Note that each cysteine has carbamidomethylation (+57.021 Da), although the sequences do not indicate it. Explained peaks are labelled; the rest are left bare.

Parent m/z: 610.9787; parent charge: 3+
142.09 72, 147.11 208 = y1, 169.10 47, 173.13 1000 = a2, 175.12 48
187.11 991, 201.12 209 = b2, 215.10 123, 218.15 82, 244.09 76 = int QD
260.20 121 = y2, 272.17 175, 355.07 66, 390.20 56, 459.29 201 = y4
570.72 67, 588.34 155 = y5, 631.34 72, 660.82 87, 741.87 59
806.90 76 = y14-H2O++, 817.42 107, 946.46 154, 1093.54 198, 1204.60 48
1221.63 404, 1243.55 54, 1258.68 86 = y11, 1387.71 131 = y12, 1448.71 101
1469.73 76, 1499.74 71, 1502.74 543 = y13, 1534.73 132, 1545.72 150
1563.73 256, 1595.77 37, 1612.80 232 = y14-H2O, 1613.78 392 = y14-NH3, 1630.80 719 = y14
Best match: SLQDEERANTVEAQLK 0.99
Molecular formula: C75H127N23O30 | Monoisotopic mass: 1829.9119 Da | Precursor mass error: +1.3 ppm | Matched intensity: 53% | Cleavages seen: 8 of 15 | Source protein: Tropomyosin isoforms a/b/d/f (lev-11, Q22866) | Position in protein: 134-149 | Precursor neutral mass: 1829.914 Da

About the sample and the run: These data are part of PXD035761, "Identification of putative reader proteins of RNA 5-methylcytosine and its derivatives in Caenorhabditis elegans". This sample is of Caenorhabditis elegans origin. Recorded for this sample: material: whole worm lysate, RNA bait pulldown; time: gravid adult; medium: NGM plates with E. coli HB101. The protein sample was treated with trypsin for digestion. For these measurements the instrument was Q Exactive. Note that fragments of known charge are reported as if singly charged.